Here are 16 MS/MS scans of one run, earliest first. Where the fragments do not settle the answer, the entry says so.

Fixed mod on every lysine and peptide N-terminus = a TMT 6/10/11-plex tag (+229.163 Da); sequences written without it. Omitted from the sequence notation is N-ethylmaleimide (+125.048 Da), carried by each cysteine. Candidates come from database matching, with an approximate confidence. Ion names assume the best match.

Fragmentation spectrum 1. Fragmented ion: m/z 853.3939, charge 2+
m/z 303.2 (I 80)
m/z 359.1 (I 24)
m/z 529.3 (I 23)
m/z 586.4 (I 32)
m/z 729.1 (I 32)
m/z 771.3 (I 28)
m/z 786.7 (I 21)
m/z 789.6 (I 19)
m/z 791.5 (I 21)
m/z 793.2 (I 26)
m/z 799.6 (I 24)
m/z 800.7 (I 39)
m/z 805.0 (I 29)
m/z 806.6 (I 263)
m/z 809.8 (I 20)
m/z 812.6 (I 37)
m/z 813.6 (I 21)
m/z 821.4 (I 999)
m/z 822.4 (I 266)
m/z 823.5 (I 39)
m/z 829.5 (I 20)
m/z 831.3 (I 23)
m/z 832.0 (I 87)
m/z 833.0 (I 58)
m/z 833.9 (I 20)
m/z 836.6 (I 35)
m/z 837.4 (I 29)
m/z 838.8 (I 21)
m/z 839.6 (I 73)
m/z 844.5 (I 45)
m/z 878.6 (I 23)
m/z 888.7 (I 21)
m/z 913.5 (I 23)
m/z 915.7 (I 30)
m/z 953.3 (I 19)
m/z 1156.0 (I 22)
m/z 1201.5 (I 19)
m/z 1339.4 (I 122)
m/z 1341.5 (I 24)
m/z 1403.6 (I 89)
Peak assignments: 303.2 [y2], 359.1 [b1], 529.3 [b3], 586.4 [b4], 793.2 [y5], 844.5 [precursor-H2O++], 913.5 [b7], 1403.6 [b10]
Shortlist:
#1 EVAGPTEM[Oxidation]CDQR (0.90)
Backbone bonds with an ion: 5 of 11 | Organism: Mus musculus | Observed mass: 1704.773 Da

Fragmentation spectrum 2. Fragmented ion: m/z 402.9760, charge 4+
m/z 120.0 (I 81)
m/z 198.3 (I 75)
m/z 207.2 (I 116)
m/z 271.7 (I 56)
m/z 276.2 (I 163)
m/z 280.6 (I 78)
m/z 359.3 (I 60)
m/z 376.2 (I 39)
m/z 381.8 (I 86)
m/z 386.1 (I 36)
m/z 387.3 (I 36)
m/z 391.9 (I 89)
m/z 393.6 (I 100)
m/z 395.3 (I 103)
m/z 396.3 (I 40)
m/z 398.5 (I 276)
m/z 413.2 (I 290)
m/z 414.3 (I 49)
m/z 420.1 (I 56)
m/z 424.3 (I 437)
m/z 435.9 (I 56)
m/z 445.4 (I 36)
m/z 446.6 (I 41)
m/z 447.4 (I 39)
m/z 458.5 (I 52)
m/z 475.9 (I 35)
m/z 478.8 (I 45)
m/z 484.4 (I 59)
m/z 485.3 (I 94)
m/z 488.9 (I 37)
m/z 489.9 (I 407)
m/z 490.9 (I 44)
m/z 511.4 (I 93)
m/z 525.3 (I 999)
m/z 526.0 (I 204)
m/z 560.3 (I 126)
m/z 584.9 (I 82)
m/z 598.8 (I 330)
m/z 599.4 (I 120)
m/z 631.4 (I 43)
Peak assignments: 120.0 [imm(F)], 207.2 [y3++], 276.2 [y2], 280.6 [y4++], 381.8 [y6++], 395.3 [y3-H2O], 398.5 [precursor-H2O++++], 413.2 [y3], 414.3 [y3 isotope], 424.3 [b3++], 489.9 [b4++], 525.3 [b5++], 560.3 [y4], 598.8 [b6++], 631.4 [y5]
Shortlist:
#1 KMEMAFHTR (0.99)
Backbone bonds with an ion: 5 of 8 | Organism: Mus musculus | Observed mass: 1607.875 Da

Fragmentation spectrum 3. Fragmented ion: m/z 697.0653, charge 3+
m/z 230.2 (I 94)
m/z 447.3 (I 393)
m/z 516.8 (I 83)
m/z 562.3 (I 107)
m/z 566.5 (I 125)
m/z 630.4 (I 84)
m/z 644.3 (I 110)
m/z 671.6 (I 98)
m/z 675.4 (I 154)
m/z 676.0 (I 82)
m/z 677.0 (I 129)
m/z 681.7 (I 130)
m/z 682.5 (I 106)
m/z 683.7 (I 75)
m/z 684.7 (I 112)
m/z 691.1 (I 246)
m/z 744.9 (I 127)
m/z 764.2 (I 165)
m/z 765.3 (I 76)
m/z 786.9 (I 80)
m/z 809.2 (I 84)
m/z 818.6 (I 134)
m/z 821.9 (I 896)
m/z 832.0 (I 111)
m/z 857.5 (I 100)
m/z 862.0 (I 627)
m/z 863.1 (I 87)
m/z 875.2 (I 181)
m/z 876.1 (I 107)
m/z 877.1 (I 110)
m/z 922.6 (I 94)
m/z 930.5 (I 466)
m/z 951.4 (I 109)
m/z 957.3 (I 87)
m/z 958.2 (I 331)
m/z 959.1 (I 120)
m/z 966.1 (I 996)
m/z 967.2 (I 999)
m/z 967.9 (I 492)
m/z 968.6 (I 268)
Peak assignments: 447.3 [y2], 516.8 [y5++], 562.3 [y3], 566.5 [y6++], 691.1 [precursor-H2O+++], 744.9 [y8++], 818.6 [y9++], 821.9 [b9++], 857.5 [b10++], 862.0 [y10++], 958.2 [b5], 959.1 [b5 isotope]
Shortlist:
#1 HSFCEVLKDAK (0.99)
Backbone bonds with an ion: 8 of 10 | Organism: Mus musculus | Observed mass: 2088.174 Da

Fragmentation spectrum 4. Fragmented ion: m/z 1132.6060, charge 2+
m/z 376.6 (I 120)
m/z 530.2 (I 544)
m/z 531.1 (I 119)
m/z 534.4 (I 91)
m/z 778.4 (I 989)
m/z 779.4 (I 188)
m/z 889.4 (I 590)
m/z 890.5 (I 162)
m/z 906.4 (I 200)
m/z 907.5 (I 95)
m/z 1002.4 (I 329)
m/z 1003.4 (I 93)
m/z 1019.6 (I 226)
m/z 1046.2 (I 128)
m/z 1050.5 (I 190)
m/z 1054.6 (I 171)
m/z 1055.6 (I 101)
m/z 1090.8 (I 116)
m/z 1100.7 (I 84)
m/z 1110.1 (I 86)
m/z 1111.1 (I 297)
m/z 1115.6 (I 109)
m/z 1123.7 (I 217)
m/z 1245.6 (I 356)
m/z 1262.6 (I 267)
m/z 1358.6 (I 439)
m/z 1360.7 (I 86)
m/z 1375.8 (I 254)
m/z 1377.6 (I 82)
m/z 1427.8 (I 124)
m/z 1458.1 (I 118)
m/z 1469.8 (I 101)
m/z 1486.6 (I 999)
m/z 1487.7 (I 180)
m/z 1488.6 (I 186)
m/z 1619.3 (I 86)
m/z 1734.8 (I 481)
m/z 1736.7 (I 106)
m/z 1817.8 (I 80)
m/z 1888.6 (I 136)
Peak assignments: 530.2 [b3], 531.1 [b3 isotope], 534.4 [y3], 778.4 [y5], 779.4 [y5 isotope], 889.4 [b7], 890.5 [b7 isotope], 906.4 [y6], 907.5 [y6 isotope], 1002.4 [b8], 1003.4 [b8 isotope], 1019.6 [y7], 1115.6 [y8-H2O], 1123.7 [precursor-H2O++], 1245.6 [b10], 1262.6 [y9], 1358.6 [b11], 1375.8 [y10], 1469.8 [b12-NH3], 1486.6 [b12], 1487.7 [b12 isotope], 1734.8 [y14], 1817.8 [b15]
Shortlist:
#1 GQDGSSQIENIQPFSAK (0.99)
Backbone bonds with an ion: 8 of 16 | Organism: Mus musculus | Observed mass: 2263.197 Da

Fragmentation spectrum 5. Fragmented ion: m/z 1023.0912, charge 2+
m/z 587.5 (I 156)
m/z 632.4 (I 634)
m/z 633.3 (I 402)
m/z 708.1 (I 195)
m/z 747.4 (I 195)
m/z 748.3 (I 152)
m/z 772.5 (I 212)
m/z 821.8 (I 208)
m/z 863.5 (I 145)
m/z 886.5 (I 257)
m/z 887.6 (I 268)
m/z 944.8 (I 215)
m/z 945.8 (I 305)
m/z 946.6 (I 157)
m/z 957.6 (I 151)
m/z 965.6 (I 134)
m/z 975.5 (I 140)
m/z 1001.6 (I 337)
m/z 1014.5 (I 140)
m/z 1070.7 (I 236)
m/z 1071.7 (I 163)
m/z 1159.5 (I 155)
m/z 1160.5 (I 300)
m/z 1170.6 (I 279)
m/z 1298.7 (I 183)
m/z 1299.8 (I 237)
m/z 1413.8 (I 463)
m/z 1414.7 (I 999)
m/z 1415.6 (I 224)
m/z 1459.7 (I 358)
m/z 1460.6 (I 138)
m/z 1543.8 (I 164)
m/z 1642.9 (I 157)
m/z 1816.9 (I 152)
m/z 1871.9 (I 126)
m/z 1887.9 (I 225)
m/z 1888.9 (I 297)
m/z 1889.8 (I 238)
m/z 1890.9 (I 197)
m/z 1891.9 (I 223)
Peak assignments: 587.5 [b1], 632.4 [y5], 747.4 [y6], 886.5 [b4], 957.6 [b5], 975.5 [y8], 1070.7 [b6], 1071.7 [b6 isotope], 1159.5 [y10], 1298.7 [b8], 1413.8 [b9]
Shortlist:
#1 KGLEAIVEDEVTQR (0.99)
Backbone bonds with an ion: 6 of 13 | Organism: Mus musculus | Observed mass: 2044.168 Da

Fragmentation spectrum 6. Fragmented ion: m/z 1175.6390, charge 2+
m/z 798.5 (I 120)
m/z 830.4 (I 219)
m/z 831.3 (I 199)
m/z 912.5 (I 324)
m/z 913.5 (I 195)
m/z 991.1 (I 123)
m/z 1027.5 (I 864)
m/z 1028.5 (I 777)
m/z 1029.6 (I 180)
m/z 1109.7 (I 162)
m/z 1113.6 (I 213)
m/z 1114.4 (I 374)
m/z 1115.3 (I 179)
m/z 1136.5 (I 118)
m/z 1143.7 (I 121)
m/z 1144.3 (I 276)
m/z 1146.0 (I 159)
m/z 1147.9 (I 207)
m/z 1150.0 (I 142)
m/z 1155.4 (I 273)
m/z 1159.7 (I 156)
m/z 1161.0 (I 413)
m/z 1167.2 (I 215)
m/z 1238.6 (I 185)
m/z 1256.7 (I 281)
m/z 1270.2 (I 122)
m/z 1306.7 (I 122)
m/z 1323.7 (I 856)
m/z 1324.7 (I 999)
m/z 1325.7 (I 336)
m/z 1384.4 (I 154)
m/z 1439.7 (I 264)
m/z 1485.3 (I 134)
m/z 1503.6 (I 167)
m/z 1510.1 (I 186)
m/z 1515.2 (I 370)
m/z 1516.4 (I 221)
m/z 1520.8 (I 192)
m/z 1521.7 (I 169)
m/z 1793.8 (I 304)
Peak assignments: 830.4 [y7], 912.5 [b7], 913.5 [b7 isotope], 1027.5 [b8], 1113.6 [y10], 1306.7 [y12-NH3 or a11], 1323.7 [y12], 1520.8 [b13], 1521.7 [b13 isotope]
Shortlist:
#1 ISQPAADDPLPSVPYGQLPR (0.60)
#2 another sequence or form (0.40)
Observed mass: 2349.263 Da

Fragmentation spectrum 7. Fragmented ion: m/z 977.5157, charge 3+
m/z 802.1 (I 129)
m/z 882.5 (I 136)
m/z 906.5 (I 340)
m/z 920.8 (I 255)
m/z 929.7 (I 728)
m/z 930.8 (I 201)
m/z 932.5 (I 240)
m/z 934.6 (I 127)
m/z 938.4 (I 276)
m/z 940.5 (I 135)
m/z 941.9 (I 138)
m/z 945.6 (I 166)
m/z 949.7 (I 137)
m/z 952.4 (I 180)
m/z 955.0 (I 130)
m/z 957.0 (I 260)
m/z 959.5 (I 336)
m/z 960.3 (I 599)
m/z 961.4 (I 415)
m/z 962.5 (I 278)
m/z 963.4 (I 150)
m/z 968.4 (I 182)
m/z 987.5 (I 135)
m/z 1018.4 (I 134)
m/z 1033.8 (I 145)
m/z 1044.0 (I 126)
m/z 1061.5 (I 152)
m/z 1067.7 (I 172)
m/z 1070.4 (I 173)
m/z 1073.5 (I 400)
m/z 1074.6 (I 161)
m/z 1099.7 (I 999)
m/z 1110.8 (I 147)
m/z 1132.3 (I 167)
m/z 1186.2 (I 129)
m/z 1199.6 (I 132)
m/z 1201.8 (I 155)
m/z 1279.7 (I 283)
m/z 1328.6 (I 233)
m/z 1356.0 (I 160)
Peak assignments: 802.1 [y16++], 929.7 [y19++], 960.3 [b7], 961.4 [b7 isotope], 1044.0 [y21++], 1073.5 [b8], 1074.6 [b8 isotope], 1099.7 [b20++], 1279.7 [y13], 1328.6 [b11]
Shortlist:
#1 SSDPTQDLPGTPLLSPSSSTSALSVTR (0.60)
#2 another sequence or form (0.40)
Observed mass: 2929.525 Da

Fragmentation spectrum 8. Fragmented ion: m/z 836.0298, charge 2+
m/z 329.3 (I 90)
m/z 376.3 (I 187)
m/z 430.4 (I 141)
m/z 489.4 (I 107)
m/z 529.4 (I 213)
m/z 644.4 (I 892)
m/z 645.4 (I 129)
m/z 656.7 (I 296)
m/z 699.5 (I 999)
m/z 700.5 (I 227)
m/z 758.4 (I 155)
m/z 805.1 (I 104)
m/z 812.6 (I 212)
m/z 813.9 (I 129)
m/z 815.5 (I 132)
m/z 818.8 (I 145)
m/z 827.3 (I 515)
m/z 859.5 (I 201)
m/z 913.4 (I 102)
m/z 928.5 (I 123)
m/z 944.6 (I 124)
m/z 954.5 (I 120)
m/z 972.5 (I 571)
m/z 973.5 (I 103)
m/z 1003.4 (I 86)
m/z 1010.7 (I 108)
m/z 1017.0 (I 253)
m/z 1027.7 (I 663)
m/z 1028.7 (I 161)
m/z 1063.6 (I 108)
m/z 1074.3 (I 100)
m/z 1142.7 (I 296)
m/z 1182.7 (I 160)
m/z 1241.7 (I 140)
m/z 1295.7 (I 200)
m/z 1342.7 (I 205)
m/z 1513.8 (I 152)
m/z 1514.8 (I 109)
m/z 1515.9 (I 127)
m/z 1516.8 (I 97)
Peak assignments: 376.3 [y1], 430.4 [b2], 489.4 [y2], 529.4 [b3], 644.4 [b4], 645.4 [b4 isotope], 699.5 [y4], 700.5 [y4 isotope], 758.4 [b5], 812.6 [y5], 827.3 [precursor-H2O++], 859.5 [b6], 944.6 [a7], 954.5 [b7-H2O], 972.5 [b7], 973.5 [b7 isotope], 1010.7 [y7-NH3], 1027.7 [y7], 1028.7 [y7 isotope], 1142.7 [y8], 1182.7 [b9], 1241.7 [y9], 1295.7 [b10]
Shortlist:
#1 SLVDNTLPLLK (0.99)
Backbone bonds with an ion: 8 of 10 | Observed mass: 1670.045 Da

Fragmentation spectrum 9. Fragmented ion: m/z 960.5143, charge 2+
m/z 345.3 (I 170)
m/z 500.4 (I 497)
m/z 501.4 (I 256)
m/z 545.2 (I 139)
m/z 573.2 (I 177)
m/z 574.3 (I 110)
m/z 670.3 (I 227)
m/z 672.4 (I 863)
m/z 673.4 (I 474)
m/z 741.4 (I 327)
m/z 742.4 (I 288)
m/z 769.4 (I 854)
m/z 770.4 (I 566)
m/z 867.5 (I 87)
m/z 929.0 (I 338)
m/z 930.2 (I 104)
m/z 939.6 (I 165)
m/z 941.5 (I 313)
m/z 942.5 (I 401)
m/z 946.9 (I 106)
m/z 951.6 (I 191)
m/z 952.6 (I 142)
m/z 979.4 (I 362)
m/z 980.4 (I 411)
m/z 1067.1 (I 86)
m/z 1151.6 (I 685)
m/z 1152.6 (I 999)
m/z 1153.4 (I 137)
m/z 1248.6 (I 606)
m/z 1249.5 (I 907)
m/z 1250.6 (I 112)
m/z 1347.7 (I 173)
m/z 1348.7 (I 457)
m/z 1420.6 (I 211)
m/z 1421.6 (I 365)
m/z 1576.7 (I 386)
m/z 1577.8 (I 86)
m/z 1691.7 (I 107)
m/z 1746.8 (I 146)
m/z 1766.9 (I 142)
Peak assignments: 345.3 [b1], 500.4 [y4], 545.2 [a2], 573.2 [b2], 670.3 [b3], 672.4 [y6], 673.4 [y6 isotope], 741.4 [a4], 769.4 [b4], 941.5 [y9], 951.6 [precursor-H2O++], 979.4 [b6], 1151.6 [y11], 1248.6 [b9], 1347.7 [y13], 1420.6 [b11]
Shortlist:
#1 DCPVPLPGDGDLLVR (0.99)
Backbone bonds with an ion: 7 of 14 | Organism: Mus musculus | Observed mass: 1919.014 Da

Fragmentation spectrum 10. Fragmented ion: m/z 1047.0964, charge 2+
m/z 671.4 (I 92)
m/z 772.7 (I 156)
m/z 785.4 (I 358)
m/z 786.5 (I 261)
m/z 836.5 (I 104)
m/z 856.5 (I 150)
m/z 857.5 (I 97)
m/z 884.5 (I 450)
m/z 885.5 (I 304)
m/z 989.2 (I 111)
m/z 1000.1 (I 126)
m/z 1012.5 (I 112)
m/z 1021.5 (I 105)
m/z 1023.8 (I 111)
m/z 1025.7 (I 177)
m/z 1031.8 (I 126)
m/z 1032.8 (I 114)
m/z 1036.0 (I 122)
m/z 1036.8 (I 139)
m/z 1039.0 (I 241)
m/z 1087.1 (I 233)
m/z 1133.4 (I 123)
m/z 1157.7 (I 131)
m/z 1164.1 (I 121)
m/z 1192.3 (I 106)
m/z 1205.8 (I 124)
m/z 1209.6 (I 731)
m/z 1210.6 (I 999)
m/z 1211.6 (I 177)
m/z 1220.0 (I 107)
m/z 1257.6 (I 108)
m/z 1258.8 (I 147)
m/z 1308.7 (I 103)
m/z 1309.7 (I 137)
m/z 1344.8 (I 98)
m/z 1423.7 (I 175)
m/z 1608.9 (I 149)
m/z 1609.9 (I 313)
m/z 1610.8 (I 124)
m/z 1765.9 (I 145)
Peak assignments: 671.4 [b4], 785.4 [b5], 836.5 [y7], 856.5 [a6], 884.5 [b6], 885.5 [b6 isotope], 1209.6 [y10], 1257.6 [b9], 1308.7 [y11], 1344.8 [b10], 1608.9 [y13]
Shortlist:
#1 VGVWNVPYISQAYVIR (0.90)
Backbone bonds with an ion: 6 of 15 | Organism: Mus musculus | Observed mass: 2092.178 Da

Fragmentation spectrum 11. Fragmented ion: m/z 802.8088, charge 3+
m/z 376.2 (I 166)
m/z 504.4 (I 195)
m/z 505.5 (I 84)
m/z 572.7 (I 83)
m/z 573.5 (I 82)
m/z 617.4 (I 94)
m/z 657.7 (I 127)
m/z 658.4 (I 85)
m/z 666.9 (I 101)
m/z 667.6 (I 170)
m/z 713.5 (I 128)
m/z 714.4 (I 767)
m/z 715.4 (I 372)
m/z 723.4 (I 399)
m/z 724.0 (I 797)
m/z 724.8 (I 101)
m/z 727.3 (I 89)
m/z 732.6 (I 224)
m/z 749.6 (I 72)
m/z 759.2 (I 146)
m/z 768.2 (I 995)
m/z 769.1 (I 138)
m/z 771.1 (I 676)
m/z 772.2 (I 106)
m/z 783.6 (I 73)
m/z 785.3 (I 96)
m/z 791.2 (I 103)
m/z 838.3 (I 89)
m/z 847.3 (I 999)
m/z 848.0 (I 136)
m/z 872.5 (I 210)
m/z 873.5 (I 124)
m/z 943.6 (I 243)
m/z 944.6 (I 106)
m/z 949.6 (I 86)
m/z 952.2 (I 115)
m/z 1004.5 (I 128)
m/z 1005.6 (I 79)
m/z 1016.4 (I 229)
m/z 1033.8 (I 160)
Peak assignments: 376.2 [y1], 504.4 [y3], 505.5 [y3 isotope], 617.4 [y4], 658.4 [y12++], 666.9 [b12-H2O++], 713.5 [b5], 714.4 [y5], 715.4 [y5 isotope], 723.4 [b13-H2O++], 732.6 [b13++], 768.2 [b14++], 783.6 [y6-H2O], 847.3 [b16++ or y16++], 872.5 [y7], 873.5 [y7 isotope], 943.6 [y8], 944.6 [y8 isotope], 1004.5 [b8], 1005.6 [b8 isotope]
Shortlist:
#1 VGTILSGFSASTLAASPIGAK (0.90)
Backbone bonds with an ion: 9 of 20 | Organism: Mus musculus | Observed mass: 2405.405 Da

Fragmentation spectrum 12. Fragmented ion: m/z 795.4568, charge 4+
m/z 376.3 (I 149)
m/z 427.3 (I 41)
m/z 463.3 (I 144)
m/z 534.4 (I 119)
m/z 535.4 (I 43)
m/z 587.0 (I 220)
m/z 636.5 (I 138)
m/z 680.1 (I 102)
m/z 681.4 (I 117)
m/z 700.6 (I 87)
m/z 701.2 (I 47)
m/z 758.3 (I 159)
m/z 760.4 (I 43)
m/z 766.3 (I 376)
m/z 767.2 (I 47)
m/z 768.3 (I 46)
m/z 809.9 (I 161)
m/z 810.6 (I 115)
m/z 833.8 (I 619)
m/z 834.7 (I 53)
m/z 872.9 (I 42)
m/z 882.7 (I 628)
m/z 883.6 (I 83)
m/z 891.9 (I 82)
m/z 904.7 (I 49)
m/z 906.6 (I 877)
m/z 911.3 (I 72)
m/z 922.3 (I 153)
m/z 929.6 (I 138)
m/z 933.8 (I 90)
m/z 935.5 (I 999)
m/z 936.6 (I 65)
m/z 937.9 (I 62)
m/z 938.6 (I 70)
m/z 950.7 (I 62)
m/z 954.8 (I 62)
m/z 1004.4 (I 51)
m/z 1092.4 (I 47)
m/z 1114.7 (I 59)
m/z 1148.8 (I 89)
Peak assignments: 376.3 [y1], 463.3 [y2], 534.4 [y3], 535.4 [y3 isotope], 587.0 [b9++], 636.5 [b10++], 680.1 [b11++], 681.4 [y4], 911.3 [y12++], 1004.4 [y14++], 1092.4 [b16++], 1148.8 [b17++]
Shortlist:
#1 TWGLQATNAVSPLKEQIMAFASK (0.90)
Backbone bonds with an ion: 9 of 22 | Organism: Mus musculus | Observed mass: 3177.798 Da

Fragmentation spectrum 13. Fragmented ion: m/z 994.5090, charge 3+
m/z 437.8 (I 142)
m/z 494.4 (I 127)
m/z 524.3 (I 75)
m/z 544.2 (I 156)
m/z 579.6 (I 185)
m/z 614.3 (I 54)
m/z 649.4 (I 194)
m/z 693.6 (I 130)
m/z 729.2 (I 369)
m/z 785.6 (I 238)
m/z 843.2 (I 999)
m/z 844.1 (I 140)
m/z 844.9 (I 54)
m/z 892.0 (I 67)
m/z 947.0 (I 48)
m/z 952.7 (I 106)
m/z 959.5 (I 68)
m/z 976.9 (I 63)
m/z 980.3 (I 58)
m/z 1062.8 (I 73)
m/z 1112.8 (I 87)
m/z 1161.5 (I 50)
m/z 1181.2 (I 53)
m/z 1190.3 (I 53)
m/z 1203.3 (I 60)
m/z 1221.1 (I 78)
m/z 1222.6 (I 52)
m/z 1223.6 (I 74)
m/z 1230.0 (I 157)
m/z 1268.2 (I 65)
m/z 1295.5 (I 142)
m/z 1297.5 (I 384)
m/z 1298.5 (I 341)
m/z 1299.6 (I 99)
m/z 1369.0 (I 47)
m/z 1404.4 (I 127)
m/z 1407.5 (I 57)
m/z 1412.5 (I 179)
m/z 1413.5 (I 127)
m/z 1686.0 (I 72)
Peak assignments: 437.8 [b6++], 494.4 [b7++], 524.3 [y4], 544.2 [b8++], 579.6 [b9++], 649.4 [y11++], 693.6 [b10++], 729.2 [b11++], 785.6 [b12++], 843.2 [b13++], 892.0 [b14++], 959.5 [a7], 1230.0 [b20++], 1295.5 [b21++], 1297.5 [y11], 1298.5 [y11 isotope], 1369.0 [b22++], 1404.4 [b23++], 1412.5 [y12], 1413.5 [y12 isotope]
Shortlist:
#1 TLPPVHLVACALDPM[Oxidation]LDDSVMFAR (0.80)
#2 TLPPVHLVACALDPMLDDSVM[Oxidation]FAR (0.10)
Localization is not certain.
Organism: Mus musculus | Observed mass: 2980.505 Da

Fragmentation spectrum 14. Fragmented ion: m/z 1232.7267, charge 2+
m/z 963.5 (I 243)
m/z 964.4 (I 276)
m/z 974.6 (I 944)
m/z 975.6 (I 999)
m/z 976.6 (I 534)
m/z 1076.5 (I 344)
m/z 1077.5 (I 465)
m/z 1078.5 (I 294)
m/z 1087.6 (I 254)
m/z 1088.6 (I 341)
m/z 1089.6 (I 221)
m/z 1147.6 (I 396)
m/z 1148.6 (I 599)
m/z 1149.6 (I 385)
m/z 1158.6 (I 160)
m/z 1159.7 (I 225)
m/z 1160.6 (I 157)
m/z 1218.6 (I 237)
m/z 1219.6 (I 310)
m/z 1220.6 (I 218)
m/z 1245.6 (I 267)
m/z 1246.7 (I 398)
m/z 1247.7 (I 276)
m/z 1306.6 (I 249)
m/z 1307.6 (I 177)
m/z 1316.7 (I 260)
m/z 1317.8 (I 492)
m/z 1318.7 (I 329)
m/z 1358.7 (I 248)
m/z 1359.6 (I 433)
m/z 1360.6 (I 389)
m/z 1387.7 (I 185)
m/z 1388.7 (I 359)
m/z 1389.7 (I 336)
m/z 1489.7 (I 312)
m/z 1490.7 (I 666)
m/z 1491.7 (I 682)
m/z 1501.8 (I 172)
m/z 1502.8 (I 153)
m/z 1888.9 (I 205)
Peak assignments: -
Shortlist:
#1 SILLGLLLGAGQSPQPDSSLIR (0.60)
#2 KMNMLAGPQPYGVSKR (0.05)
#3 another sequence or form (0.35)
Another sequence also explains some of the peaks.
Observed mass: 2463.439 Da

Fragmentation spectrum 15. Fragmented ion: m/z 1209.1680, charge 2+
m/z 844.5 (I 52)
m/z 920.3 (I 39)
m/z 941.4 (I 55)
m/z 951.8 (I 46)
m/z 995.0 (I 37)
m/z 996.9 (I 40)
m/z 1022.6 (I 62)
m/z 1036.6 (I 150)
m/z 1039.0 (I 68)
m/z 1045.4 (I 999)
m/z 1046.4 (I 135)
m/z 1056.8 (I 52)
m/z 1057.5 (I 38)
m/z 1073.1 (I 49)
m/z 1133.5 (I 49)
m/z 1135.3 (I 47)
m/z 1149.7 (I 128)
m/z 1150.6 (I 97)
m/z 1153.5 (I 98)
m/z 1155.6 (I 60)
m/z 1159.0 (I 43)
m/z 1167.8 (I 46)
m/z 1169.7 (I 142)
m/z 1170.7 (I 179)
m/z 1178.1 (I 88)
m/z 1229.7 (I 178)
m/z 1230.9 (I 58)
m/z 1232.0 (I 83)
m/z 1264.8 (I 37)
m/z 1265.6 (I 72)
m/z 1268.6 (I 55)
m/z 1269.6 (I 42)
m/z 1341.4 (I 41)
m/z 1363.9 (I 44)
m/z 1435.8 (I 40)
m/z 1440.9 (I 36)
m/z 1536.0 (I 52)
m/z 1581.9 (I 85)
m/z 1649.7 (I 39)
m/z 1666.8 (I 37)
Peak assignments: 1036.6 [b8-H2O], 1045.4 [y17++], 1149.7 [y8], 1150.6 [y8 isotope], 1153.5 [b9], 1264.8 [y9], 1268.6 [b10], 1269.6 [b10 isotope], 1363.9 [y10], 1536.0 [y12], 1666.8 [y13]
Shortlist:
#1 VPPEVMTAVDQALQEFGK (0.90)
Backbone bonds with an ion: 6 of 17 | Organism: Mus musculus | Observed mass: 2416.321 Da

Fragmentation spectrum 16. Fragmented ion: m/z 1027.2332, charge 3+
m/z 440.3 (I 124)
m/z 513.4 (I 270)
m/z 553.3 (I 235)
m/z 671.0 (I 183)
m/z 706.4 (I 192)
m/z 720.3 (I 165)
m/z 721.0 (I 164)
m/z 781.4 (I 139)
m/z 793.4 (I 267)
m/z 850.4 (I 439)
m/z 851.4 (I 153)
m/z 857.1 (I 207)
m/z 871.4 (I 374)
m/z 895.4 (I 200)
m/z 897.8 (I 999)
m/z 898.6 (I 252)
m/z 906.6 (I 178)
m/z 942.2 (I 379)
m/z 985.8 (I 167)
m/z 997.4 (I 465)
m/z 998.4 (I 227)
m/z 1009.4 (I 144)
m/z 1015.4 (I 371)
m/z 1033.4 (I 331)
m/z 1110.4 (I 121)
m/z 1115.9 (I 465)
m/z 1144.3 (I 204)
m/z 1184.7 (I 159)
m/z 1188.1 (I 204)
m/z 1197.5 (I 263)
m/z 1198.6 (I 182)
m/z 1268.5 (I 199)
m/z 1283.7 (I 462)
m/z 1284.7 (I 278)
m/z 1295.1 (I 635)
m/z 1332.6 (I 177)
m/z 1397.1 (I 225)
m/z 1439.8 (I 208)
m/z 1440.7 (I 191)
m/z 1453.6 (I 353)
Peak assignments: 513.4 [b3], 671.0 [b12++], 706.4 [y6], 793.4 [y7], 850.4 [y8], 851.4 [y8 isotope], 857.1 [b16++], 897.8 [b17-H2O++], 906.6 [b17++], 942.2 [b18++], 985.8 [b19++], 997.4 [y9], 998.4 [y9 isotope], 1033.4 [b20-H2O++], 1110.4 [y10], 1115.9 [b21++], 1144.3 [b22++], 1184.7 [b10], 1188.1 [b23++], 1197.5 [y11], 1198.6 [y11 isotope], 1268.5 [y12], 1283.7 [b11], 1284.7 [b11 isotope], 1332.6 [b26++], 1397.1 [b27++], 1439.8 [b13], 1440.7 [b13 isotope], 1453.6 [b28++]
Shortlist:
#1 ALVPYAGVLAVGVGDTVASIFGSTMGEIR (0.90)
Backbone bonds with an ion: 16 of 28 | Organism: Mus musculus | Observed mass: 3078.678 Da

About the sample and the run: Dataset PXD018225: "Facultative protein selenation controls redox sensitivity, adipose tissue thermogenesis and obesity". The sample analysed here came from Mus musculus. For digestion, trypsin was used. MS instrument: LTQ Orbitrap Velos | fragmentation: CID. Expect fragment mass errors of up to 0.5 m/z.